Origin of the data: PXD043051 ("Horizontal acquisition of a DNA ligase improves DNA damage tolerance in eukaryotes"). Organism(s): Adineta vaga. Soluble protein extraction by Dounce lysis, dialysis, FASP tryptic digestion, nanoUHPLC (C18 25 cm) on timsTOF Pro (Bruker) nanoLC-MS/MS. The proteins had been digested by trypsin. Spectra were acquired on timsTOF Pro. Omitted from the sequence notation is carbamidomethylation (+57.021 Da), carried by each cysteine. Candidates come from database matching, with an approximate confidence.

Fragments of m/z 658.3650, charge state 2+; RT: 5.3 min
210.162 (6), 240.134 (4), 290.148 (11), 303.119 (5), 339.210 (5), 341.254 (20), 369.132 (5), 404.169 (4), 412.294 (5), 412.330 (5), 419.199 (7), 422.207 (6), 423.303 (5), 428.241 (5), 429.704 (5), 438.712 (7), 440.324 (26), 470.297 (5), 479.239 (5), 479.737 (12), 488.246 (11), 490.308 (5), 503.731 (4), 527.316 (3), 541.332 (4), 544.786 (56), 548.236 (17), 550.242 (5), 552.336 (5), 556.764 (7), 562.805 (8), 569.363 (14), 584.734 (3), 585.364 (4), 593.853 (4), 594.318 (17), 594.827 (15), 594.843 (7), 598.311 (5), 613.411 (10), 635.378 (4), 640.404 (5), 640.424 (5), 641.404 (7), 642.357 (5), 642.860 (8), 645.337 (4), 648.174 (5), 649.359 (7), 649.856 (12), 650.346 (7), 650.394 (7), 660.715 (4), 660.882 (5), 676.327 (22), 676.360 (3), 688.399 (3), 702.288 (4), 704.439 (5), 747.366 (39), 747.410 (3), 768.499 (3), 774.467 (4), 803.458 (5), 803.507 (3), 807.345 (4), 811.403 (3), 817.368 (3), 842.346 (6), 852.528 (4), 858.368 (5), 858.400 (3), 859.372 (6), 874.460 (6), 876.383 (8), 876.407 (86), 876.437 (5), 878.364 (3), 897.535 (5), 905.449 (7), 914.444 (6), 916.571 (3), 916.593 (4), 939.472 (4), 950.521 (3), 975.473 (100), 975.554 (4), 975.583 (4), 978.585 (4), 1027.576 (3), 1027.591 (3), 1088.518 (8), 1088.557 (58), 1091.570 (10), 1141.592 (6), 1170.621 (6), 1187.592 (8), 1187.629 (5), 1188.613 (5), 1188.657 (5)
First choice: KVIVEAKEEDR - 99%
Formula: C56H98N16O20
Theoretical neutral mass: 1314.7143 Da
Share of listed intensity explained: 62%
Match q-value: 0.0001
Peak labels: 975.47 -> y8, 876.41 -> y7, 1088.56 -> y9, 544.79 -> y9++, 747.37 -> y6, 440.32 -> b4, 676.33 -> y5, 341.25 -> b3, 594.32 -> y10++, 548.24 -> y4, 569.36 -> b5, 649.86 -> prec-NH3++, 290.15 -> y2, 488.25 -> y8++, 562.81 -> b10-NH3++, 438.71 -> y7++, 649.36 -> prec-H2O++, 210.16 -> b2-H2O, 859.37 -> y7-NH3, 1141.59 -> b10, 1170.62 -> y10-NH3, 479.24 -> y8-H2O++, 1187.63 -> y10, 423.30 -> b4-NH3, 429.70 -> y7-H2O++, 897.54 -> b8, 552.34 -> b5-NH3, 640.40 -> b6, 412.33 -> a4, 858.40 -> y7-H2O, 768.50 -> b7